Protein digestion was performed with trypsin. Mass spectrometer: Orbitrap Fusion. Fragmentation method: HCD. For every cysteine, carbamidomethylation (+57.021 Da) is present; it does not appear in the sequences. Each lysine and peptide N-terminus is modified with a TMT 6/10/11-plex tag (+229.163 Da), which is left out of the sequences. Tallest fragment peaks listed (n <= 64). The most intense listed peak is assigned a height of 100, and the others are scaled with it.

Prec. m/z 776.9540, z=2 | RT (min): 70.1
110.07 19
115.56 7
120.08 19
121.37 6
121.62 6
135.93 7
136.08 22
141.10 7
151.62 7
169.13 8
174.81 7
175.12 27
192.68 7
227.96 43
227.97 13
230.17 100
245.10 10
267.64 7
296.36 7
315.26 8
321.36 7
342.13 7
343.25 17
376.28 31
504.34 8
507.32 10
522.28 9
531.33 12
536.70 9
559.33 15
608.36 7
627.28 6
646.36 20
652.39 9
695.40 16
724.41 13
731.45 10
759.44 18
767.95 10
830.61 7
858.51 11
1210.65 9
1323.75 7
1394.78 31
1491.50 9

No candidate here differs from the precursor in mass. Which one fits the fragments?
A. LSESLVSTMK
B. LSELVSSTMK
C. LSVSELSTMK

A (LSESLVSTMK). Matches (b and y ions) = 10 for A, 8 for B and 7 for C.

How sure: 99%
Ions assigned:
- tag ion, 230.17
- a1, 315.26
- b1, 343.25
- y1, 376.28
- y2, 507.32
- a3, 531.33
- b3, 559.33
- y3, 608.36
- b4, 646.36
- y4, 695.40
- a5, 731.45
- b5, 759.44
- precursor-H2O++, 767.95
- b6, 858.51
- y9, 1210.65